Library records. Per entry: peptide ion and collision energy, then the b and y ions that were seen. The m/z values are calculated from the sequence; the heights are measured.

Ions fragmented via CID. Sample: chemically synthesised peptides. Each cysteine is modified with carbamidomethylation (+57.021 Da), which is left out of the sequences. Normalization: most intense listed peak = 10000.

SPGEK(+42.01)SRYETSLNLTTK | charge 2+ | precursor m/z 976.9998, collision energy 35
1) 349.208   2700 [y3]
2) 371.156   400 [b4]
3) 439.253   200 [y8++]
4) 462.292   1500 [y4]
5) 474.233   100 [b8++]
6) 503.774   200 [y9++]
7) 538.754   300 [b9++]
8) 541.262   800 [b5]
9) 576.335   2800 [y5]
10) 589.278   700 [b10++]
11) 628.294   400 [b6]
12) 632.794   500 [b11++]
13) 663.357   400 [y11++]
14) 689.419   2500 [y6]
15) 706.873   400 [y12++]
16) 746.357   5000 [b13++]
17) 776.451   3201 [y7]
18) 784.395   3301 [b7]
19) 791.925   5698 [y13++]
20) 802.899   5498 [b14++]
21) 853.423   1700 [b15++]
22) 856.447   1801 [y14++]
23) 877.499   5898 [y8]
24) 884.957   10000 [y15++]
25) 903.947   1300 [b16++]
26) 933.484   3701 [y16++]
27) 947.458   2600 [b8]
28) 1006.542   1200 [y9]
29) 1076.501   8301 [b9]
30) 1169.605   2100 [y10]
31) 1177.548   5200 [b10]
32) 1264.580   2900 [b11]
33) 1325.706   900 [y11]
34) 1377.664   8398 [b12]
35) 1412.738   1600 [y12]
36) 1491.707   5200 [b13]
37) 1582.844   400 [y13]
38) 1604.792   7598 [b14]
39) 1705.839   3000 [b15]
40) 1711.886   200 [y14]
41) 1768.908   300 [y15]
42) 1806.887   800 [b16]

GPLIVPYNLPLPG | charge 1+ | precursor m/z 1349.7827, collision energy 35
1) 383.229   400 [y4]
2) 480.318   1700 [b5]
3) 496.313   600 [y5]
4) 610.356   400 [y6]
5) 740.434   800 [b7]
6) 854.477   1300 [b8]
7) 870.472   7100 [y8]
8) 967.561   2500 [b9]
9) 969.540   1400 [y9]
10) 1064.614   700 [b10]
11) 1082.625   500 [y10]
12) 1177.698   4399 [b11]
13) 1274.751   10000 [b12]
14) 1292.761   1801 [y12]

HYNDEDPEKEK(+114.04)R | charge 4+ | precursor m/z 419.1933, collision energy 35
1) 175.119   200 [y1]
2) 265.603   200 [b4++]
3) 301.130   6602 [b2]
4) 330.125   1100 [b5++]
5) 337.701   200 [y4++]
6) 339.177   1400 [y7+++]
7) 382.191   400 [y8+++]
8) 387.638   1100 [b6++]
9) 450.749   10000 [y6++]
10) 500.686   300 [b8++]
11) 508.262   8799 [y7++]
12) 512.902   500 [y11+++]
13) 530.199   3301 [b4]
14) 572.783   400 [y8++]
15) 659.242   1000 [b5]
16) 774.269   800 [b6]

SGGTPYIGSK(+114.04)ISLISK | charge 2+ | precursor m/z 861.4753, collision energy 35
1) 303.130   200 [b4]
2) 347.229   900 [y3]
3) 460.313   800 [y4]
4) 495.303   100 [y8++]
5) 547.345   1100 [y5]
6) 563.246   300 [b6]
7) 580.356   300 [y10++]
8) 660.429   1100 [y6]
9) 661.888   400 [y11++]
10) 676.330   500 [b7]
11) 710.414   10000 [y12++]
12) 733.352   200 [b8]
13) 744.906   200 [b14++]
14) 760.938   600 [y13++]
15) 788.422   200 [b15++]
16) 789.448   500 [y14++]
17) 817.959   400 [y15++]
18) 820.384   400 [b9]
19) 902.567   400 [y7]
20) 989.599   900 [y8]
21) 1046.620   5498 [y9]
22) 1062.521   300 [b10]
23) 1159.704   1700 [y10]
24) 1175.605   600 [b11]
25) 1262.638   400 [b12]
26) 1322.768   300 [y11]
27) 1375.722   600 [b13]
28) 1419.821   1700 [y12]
29) 1488.806   700 [b14]
30) 1575.838   100 [b15]

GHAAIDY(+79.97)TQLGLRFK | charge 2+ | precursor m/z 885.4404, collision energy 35
1) 266.125   1899 [b3]
2) 294.181   400 [y2]
3) 337.162   3201 [b4]
4) 404.655   100 [b7++]
5) 450.246   5601 [b5]
6) 519.208   100 [b9++]
7) 563.366   900 [y4]
8) 565.273   3401 [b6]
9) 603.308   1200 [y9++]
10) 620.388   8301 [y5]
11) 660.803   500 [b12++]
12) 717.363   1000 [y11++]
13) 733.472   3701 [y6]
14) 738.853   3101 [b13++]
15) 752.882   1200 [y12++]
16) 788.400   10000 [y13++]
17) 808.303   2800 [b7]
18) 812.388   2600 [b14++]
19) 856.930   600 [y14++]
20) 861.531   2200 [y7]
21) 909.350   800 [b8]
22) 962.578   3701 [y8]
23) 1037.409   2000 [b9]
24) 1150.493   5601 [b10]
25) 1205.608   5298 [y9]
26) 1207.514   1000 [b11]
27) 1320.635   8101 [y10]
28) 1433.719   3000 [y11]
29) 1476.699   700 [b13]
30) 1504.756   3201 [y12]
31) 1575.793   1801 [y13]

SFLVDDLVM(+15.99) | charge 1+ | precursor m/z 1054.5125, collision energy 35
1) 348.192   200 [b3]
2) 378.206   200 [y3]
3) 447.260   300 [b4]
4) 493.233   400 [y4]
5) 562.287   700 [b5]
6) 608.260   800 [y5]
7) 677.314   1100 [b6]
8) 707.328   900 [y6]
9) 790.398   5898 [b7]
10) 820.412   1300 [y7]
11) 889.467   10000 [b8]

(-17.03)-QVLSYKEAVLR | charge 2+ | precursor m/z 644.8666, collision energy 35
1) 211.108   100 [b2]
2) 288.203   1000 [y2]
3) 294.179   300 [y5++]
4) 324.192   1801 [b3]
5) 351.695   200 [b6++]
6) 358.227   1100 [y6++]
7) 387.271   1100 [y3]
8) 411.224   1600 [b4]
9) 416.216   200 [b7++]
10) 439.758   1300 [y7++]
11) 451.735   400 [b8++]
12) 458.309   5200 [y4]
13) 483.274   4800 [y8++]
14) 501.269   400 [b9++]
15) 539.816   4399 [y9++]
16) 557.811   600 [b10++]
17) 574.287   600 [b5]
18) 587.351   10000 [y5]
19) 589.351   1000 [y10++]
20) 702.382   300 [b6]
21) 715.446   10000 [y6]
22) 831.425   1700 [b7]
23) 878.509   4500 [y7]
24) 902.462   1100 [b8]
25) 965.541   2900 [y8]
26) 1001.530   400 [b9]
27) 1078.625   300 [y9]
28) 1114.614   500 [b10]